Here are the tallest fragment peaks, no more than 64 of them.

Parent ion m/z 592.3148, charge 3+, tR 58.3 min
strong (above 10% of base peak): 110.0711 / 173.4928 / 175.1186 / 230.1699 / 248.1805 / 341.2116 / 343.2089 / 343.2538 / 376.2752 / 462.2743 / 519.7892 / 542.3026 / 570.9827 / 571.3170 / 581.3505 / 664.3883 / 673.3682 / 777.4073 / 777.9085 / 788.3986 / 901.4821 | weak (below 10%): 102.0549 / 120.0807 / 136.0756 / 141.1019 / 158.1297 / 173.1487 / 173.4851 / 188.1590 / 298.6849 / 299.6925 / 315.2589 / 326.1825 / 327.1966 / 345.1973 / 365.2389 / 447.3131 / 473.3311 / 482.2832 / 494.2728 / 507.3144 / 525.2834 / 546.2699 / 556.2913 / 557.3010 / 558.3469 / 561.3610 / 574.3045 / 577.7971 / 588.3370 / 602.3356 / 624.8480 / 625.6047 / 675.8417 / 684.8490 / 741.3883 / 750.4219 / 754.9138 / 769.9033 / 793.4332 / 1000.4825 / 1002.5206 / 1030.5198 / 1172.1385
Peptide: [TMT6plex]-LSQDDLEM[Oxidation]VRPAR
How sure: firm, 99%
Could also be: none
Modifications: a TMT 6/10/11-plex tag on the N-terminus and oxidation on M8; Elemental formula: C71[13C]4H128N21[15N]O25S; Theoretical neutral mass: 1773.9246 Da; Share of listed intensity explained: 45%; Bond coverage: 9 of 12; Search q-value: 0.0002; Residues the ladder does not order: S2-Q3, V9-R10, P11-A12
Assignments: 102.0549 -> imm E | 175.1186 -> y1 | 230.1699 -> cleaved tag | 299.6925 -> y5++ | 315.2589 -> a1 | 326.1825 -> y3-NH3 | 343.2089 -> y3 | 343.2538 -> b1 | 462.2743 -> y8-CH4SO++ | 482.2832 -> y4-NH3 | 494.2728 -> y8++ | 558.3469 -> b3 | 570.9827 -> p-CH4SO+++ | 571.3170 -> p-CH4SO+++ isotope | 581.3505 -> y5-NH3 | 673.3682 -> b4 | 788.3986 -> b5 | 901.4821 -> b6 | 1030.5198 -> b7

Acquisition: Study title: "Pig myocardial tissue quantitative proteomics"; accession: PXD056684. Species sampled: Sus scrofa domesticus. Recorded for this sample: strain: Large White; material: myocardial tissue. Digestion protease: trypsin. Data were collected with HCD fragmentation on Orbitrap Fusion.